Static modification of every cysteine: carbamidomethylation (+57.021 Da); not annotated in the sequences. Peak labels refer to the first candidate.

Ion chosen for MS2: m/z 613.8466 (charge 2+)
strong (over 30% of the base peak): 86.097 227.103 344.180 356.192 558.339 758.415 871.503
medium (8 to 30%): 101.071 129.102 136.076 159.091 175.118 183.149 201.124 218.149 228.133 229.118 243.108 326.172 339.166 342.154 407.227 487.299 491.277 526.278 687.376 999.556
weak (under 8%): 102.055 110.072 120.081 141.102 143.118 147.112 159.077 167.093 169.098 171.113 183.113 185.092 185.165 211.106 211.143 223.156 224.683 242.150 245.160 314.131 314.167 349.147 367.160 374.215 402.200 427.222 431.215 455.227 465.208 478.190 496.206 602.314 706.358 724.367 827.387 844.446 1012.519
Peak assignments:
m/z 175.118: y1 +R
m/z 374.215: y3 +QA
m/z 487.299: y4 +L
m/z 558.339: y5 +A
m/z 687.376: y6 +E
m/z 758.415: y7 +A
m/z 871.503: y8 +I
m/z 999.556: y9 +Q
m/z 228.133: b2 +LN
m/z 356.192: b3 +Q
m/z 491.277: y9-H2O 2+
m/z 211.106: b2-NH3
m/z 339.166: b3-NH3
m/z 242.150: internal-QI
m/z 243.108: internal-NQ
m/z 86.097: immonium L/I
m/z 101.071: immonium Q
m/z 102.055: immonium E
Peptide matches: {"LNQIAEALQAR": "high"}
Modified residues: none | Elemental formula: C52H91N17O17 | Precursor mass error: +0.6 ppm | Matched intensity: 52% | Bonds covered: 8 of 10 | Neutral mass: 1225.679 Da | Stretches of unproven order: L1-N2, Q9-A10

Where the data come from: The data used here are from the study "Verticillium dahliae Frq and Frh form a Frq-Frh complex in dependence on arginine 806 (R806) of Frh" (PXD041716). Organism: Verticillium dahliae JR2. The sample: strain: JR2; material: mycelium; medium: simulated xylem medium; time: 2 days; extract: GFP pull-down eluate. Proteins were digested with trypsin. Data acquired on Q Exactive HF. Note that fragments of known charge are reported as if singly charged.